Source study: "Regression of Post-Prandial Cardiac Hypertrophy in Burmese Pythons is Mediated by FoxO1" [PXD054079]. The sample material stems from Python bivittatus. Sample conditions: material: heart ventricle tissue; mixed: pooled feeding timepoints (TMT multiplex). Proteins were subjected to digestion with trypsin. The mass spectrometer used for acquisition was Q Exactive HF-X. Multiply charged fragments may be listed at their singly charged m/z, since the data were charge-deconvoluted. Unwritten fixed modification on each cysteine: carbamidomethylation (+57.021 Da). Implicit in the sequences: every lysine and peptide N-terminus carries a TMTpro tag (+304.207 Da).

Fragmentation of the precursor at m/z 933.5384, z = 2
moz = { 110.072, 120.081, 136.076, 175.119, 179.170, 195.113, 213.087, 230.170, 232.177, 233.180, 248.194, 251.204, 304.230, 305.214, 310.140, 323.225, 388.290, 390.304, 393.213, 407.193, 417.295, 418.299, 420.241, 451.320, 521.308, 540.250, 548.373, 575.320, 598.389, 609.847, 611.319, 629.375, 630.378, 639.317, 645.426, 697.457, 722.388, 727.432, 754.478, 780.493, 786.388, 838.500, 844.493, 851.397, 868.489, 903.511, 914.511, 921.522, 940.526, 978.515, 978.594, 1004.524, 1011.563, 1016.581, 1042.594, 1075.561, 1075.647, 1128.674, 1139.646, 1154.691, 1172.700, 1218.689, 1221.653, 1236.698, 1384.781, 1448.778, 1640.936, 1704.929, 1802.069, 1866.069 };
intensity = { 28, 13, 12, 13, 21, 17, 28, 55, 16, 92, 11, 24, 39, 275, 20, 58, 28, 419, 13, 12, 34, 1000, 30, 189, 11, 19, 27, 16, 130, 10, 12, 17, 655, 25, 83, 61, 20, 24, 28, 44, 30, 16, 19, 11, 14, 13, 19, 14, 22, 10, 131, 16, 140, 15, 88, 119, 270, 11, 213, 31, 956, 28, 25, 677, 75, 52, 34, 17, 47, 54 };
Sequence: IPDPPPTM(+15.99)VFK (0.99)
Mods: oxidation on M8
Molecular formula: C75[13C]14H142N14[15N]4O22S
Monoisotopic mass: 1865.0618 Da
Precursor mass error: +0.2 ppm
Protein: Transgelin (TAGLN, A0A9F2KU61)
Position in protein: 120-130
Organism: Python bivittatus
Measured neutral mass: 1865.062 Da
Order taken from the database: P2-D3, P6-T7
Annotated peaks: 120.081: imm. F, 195.113: PP internal, 213.087: PD internal, 305.214: cleaved tag, 310.140: PDP internal, 390.304: a1, 393.213: PPPT internal, 407.193: PDPP internal, 418.299: b1, 451.320: y1, 540.250: PPPTM(+15.99) internal, 598.389: y2, 609.847: y8-H2O++, 630.378: b3, 639.317: PPPTM(+15.99)V internal, 697.457: y3, 727.432: b4, 780.493: y4-CH4SO, 844.493: y4, 978.594: y6-CH4SO, 1042.594: y6, 1075.647: y7-CH4SO, 1139.646: y7, 1172.700: y8-CH4SO, 1218.689: y8-H2O, 1236.698: y8, 1384.781: y10-CH4SO, 1448.778: y10, 1866.069: p